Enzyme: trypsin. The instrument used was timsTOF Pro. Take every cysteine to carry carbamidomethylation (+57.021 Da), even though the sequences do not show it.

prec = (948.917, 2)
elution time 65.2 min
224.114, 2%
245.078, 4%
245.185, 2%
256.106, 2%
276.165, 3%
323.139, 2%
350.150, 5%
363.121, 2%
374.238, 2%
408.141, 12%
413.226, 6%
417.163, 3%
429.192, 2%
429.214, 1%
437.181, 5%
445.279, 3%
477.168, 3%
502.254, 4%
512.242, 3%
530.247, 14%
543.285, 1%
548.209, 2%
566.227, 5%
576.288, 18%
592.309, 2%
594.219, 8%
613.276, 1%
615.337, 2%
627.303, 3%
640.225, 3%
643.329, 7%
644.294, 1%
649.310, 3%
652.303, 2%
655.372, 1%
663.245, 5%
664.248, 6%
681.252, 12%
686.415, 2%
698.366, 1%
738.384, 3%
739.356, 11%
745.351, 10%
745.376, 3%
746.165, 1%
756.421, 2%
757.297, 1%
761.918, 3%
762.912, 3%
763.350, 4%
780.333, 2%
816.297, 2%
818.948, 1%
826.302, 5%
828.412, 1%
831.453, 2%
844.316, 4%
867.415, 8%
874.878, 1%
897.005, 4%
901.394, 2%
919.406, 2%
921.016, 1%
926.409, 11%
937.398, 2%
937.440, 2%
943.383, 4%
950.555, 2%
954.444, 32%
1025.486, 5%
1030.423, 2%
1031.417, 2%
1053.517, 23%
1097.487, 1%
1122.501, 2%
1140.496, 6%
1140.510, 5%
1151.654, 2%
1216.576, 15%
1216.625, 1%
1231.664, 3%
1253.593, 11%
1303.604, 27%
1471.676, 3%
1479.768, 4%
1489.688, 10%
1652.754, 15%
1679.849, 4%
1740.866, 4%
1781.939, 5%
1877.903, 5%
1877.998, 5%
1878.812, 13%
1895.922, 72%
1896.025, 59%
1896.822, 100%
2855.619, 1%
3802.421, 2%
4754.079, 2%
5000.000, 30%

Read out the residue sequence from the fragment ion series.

The precursor at m/z 948.917, charge 2+, has a neutral mass of 1895.819 Da.

y series, read from the C-terminus, starting from water plus a proton (19.018):
y2 276.165: +257.147 = a gap (could be E + K, or R + T, in either order)
y3 413.226: +137.061 = H
y4 576.288: +163.062 = Y
y5 739.356: +163.068 = Y
y6 867.415: +128.059 = Q
y7 954.444: +87.029 = S
y8 1053.517: +99.073 = V
y9 1216.576: +163.059 = Y
y10 1303.604: +87.028 = S
y11 1489.688: +186.084 = W
y12 1652.754: +163.066 = Y
Gap between the last y ion and the whole peptide (MH+): 244.07 = a gap (could be D + E, or M(+15.99) + P, in either order)

From a start of one proton (1.007), the b ions read from the N-terminal end:
b2 245.078: +244.071 = a gap (could be D + E, or M(+15.99) + P, in either order)
b3 408.141: +163.063 = Y
b4 594.219: +186.078 = W
b5 681.252: +87.033 = S
b6 844.316: +163.064 = Y
b7 943.383: +99.067 = V
b8 1030.423: +87.040 = S

What the steps support is [gap 244.071]YWSYVSQYYH[gap 257.147]; they leave the rest open.

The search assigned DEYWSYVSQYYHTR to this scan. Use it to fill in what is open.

- DE: calculated 244.070, observed 244.071
- TR: calculated 257.149, observed 257.147
The peptide's calculated mass is 1895.811 Da.

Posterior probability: 99%
Peaks accounted for: b_2 245.078 | y_2 276.165 | b_3 408.141 | y_3 413.226 | int(YWS) 437.181 | a_4 566.227 | y_4 576.288 | b_4 594.219 | y_10 2+ 652.303 | b_5-H2O 663.245 | b_5 681.252 | y_5 739.356 | y_11 2+ 745.351 | b_6-H2O 826.302 | b_6 844.316 | y_6 867.415 | b_7 943.383 | y_7 954.444 | b_8 1030.423 | y_8 1053.517 | y_9 1216.576 | y_10 1303.604 | y_11-H2O 1471.676 | y_11 1489.688 | y_12 1652.754 | precursor 1896.822